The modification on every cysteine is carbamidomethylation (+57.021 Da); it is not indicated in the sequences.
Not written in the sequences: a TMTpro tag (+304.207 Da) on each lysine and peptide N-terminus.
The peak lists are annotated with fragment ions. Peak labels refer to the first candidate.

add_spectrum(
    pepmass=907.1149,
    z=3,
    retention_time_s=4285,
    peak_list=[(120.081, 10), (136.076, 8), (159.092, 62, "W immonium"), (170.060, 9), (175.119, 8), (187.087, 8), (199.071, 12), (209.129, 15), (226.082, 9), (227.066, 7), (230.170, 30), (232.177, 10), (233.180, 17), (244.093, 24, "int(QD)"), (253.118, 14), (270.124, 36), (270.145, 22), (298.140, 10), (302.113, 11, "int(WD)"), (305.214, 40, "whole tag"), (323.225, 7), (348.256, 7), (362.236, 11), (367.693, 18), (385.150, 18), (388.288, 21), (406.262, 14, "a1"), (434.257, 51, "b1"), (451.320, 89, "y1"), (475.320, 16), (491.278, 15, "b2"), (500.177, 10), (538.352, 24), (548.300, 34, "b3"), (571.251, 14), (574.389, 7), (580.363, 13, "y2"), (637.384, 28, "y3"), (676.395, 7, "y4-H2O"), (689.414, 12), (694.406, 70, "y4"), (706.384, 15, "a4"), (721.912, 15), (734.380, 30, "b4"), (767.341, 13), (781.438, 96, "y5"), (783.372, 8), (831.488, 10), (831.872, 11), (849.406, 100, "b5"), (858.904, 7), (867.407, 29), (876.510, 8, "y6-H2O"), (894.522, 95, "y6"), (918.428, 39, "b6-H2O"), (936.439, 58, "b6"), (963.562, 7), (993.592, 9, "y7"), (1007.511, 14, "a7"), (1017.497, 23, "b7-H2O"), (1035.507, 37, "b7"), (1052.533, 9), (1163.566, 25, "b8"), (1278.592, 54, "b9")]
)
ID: EGGWDSVQDWM(+15.99)DVLSGGEK
Confidence: 90%
Mods: oxidation on M11
Calculated mass: 2718.3092 Da
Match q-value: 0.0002
Protein: ATP-binding cassette sub-family D member 3 (Abcd3, P16970)
Residues: 558-576
Protein's organism: Rattus norvegicus
Order taken from the database: W10-D12

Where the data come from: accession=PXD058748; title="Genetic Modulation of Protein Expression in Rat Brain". Organism(s): Rattus norvegicus. Sample details: material: whole brain. Peptides were generated by digestion with trypsin. Fragmentation: HCD; instrument: Orbitrap Fusion.